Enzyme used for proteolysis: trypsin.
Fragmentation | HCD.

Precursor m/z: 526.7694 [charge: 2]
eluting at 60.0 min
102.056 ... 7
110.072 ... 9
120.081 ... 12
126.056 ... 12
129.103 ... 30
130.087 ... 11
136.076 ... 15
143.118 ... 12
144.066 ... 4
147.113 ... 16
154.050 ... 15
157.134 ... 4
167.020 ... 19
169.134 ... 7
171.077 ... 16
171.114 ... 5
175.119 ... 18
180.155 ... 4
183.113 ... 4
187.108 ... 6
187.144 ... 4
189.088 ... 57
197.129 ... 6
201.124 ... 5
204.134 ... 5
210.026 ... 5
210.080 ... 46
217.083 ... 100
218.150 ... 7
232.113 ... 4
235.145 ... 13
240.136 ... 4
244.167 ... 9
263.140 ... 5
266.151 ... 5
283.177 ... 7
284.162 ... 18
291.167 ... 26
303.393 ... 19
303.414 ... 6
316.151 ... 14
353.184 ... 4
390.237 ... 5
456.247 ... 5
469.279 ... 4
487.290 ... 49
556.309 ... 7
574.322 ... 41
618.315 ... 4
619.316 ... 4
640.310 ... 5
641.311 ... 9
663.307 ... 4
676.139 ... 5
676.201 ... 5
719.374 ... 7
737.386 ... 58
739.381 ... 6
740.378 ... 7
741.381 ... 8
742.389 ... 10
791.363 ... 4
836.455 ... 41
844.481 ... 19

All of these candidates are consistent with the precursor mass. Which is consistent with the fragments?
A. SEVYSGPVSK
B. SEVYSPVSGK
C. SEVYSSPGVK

Candidate B, SEVYSPVSGK.

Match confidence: 0.99
Assigned peaks:
* 102.056 = immonium E
* 129.103 = y1-H2O
* 130.087 = y1-NH3
* 136.076 = immonium Y
* 147.113 = y1
* 169.134 = internal-PV-CO
* 187.108 = y2-NH3
* 189.088 = a2
* 197.129 = internal-PV
* 204.134 = y2
* 217.083 = b2
* 235.145 = y5-H2O++
* 263.140 = internal-VY
* 266.151 = internal-SPV-H2O
* 284.162 = internal-SPV
* 291.167 = y3
* 316.151 = b3
* 390.237 = y4
* 469.279 = y5-H2O
* 487.290 = y5
* 556.309 = y6-H2O
* 574.322 = y6
* 663.307 = b6
* 719.374 = y7-H2O
* 737.386 = y7
* 836.455 = y8